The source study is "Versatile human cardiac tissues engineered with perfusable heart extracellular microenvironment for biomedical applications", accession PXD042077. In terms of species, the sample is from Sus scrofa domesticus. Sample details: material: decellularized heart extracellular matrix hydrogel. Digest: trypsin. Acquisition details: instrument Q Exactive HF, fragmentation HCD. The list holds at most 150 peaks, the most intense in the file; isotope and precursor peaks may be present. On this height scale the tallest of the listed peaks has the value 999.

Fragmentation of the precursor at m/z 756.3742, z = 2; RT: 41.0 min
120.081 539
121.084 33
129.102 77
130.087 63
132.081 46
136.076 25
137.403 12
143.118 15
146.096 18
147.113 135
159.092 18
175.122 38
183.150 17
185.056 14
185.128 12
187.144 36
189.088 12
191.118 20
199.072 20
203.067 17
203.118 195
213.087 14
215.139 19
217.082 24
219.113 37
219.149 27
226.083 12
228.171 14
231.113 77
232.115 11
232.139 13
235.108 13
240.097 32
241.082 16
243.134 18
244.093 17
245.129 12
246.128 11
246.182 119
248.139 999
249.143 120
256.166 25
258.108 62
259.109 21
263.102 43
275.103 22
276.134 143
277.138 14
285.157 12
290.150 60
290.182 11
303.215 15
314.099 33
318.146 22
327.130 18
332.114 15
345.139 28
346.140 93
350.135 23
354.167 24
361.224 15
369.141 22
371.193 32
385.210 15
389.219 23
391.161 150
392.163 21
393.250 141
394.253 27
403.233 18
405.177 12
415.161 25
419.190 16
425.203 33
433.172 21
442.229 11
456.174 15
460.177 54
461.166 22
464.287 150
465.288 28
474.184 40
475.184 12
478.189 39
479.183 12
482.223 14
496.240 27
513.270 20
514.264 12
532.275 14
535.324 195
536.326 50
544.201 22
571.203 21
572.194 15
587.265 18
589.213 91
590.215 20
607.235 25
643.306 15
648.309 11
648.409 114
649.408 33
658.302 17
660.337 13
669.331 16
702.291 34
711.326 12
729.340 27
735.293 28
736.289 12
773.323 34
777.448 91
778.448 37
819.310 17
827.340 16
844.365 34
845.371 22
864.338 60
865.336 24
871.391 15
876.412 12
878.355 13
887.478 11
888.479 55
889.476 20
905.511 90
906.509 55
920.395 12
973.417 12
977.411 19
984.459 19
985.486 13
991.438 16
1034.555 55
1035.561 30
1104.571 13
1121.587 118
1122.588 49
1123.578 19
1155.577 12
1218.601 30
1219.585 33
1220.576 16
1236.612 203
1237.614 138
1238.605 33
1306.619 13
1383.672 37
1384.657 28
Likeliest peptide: [Carbamidomethyl]-AFDSEQEIAAFVK
ID confidence: 75%
Observed mass: 1510.734 Da
Peak annotations:
120.081 immonium F
121.084 immonium F 13C
129.102 y_1-H2O
130.087 y_1-NH3
147.113 y_1
185.056 internal DS-H2O
185.128 internal IA
189.088 internal SE-CO
191.118 internal AF-CO
199.072 internal SE-H2O
203.067 internal DS
215.139 internal EI-CO
217.082 internal SE
219.113 internal AF
228.171 y_2-H2O
235.108 internal FD-CO
240.097 internal EQ-H2O
243.134 internal EI
246.182 y_2
248.139 a_2
249.143 a_2 13C
256.166 internal IAA
258.108 internal EQ
259.109 internal EQ 13C
263.102 internal FD
276.134 b_2
277.138 b_2 13C
290.150 internal AAF
327.130 internal SEQ-H2O
345.139 internal SEQ
350.135 internal FDS
371.193 internal QEI
385.210 internal EIAA
389.219 internal AAFV
391.161 b_3
392.163 b_3 13C
393.250 y_3
394.253 y_3 13C
403.233 internal IAAF
442.229 internal QEIA
464.287 y_4
465.288 y_4 13C
474.184 internal SEQE
475.184 internal SEQE 13C
478.189 b_4
535.324 y_5
536.326 y_5 13C
607.235 b_5
648.409 y_6
649.408 y_6 13C
735.293 b_6
777.448 y_7
778.448 y_7 13C
864.338 b_7
865.336 b_7 13C
888.479 y_8-NH3
889.476 y_8-NH3 13C
905.511 y_8
906.509 y_8 13C
1034.555 y_9
1035.561 y_9 13C
1121.587 y_10
1122.588 y_10 13C
1218.601 y_11-H2O
1219.585 y_11-NH3
1236.612 y_11
1237.614 y_11 13C
1383.672 y_12